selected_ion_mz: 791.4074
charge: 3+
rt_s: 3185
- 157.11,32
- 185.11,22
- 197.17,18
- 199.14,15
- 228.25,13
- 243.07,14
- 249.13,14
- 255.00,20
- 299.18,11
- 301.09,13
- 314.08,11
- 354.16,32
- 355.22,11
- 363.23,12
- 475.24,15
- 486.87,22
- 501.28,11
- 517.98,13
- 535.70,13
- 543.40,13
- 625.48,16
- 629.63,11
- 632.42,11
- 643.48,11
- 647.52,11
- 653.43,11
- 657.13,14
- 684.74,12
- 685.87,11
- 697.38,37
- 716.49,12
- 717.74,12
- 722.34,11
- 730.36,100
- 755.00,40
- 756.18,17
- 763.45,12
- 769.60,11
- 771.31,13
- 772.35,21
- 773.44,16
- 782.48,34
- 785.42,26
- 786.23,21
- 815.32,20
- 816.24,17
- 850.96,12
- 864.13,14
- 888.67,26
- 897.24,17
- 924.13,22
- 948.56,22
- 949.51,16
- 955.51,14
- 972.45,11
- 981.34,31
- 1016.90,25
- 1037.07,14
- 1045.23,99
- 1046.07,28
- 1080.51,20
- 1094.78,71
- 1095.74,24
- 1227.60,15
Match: AIVGANAFAHESGIHQHGVLSEK
P(correct): 99%
Elemental formula: C104H162N32O32
Monoisotopic mass: 2371.2033 Da
Error: -1.2 ppm
Organism: Ruminiclostridium cellulolyticum
Residues whose order the peaks leave open: A1-I2, F8-I14, H15-Q16, G18-L20, S21-K23
Identified fragments: 157.11 = a2; 185.11 = b2; 363.23 = y3; 517.98 = y9++; 632.42 = y6; 697.38 = y20+++; 730.36 = y21+++; 769.60 = y7; 785.42 = p-H2O+++; 815.32 = b9 or y15++; 888.67 = y16++; 924.13 = y17++; 981.34 = y18++; 1016.90 = y19++; 1045.23 = y20++; 1094.78 = y21++

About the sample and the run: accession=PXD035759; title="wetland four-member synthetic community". The peptides come from proteins digested with trypsin. The peptide ions were fragmented by HCD; the mass spectrometer was LTQ Orbitrap Elite. Fragment masses are of low resolution, good to about 0.5 m/z.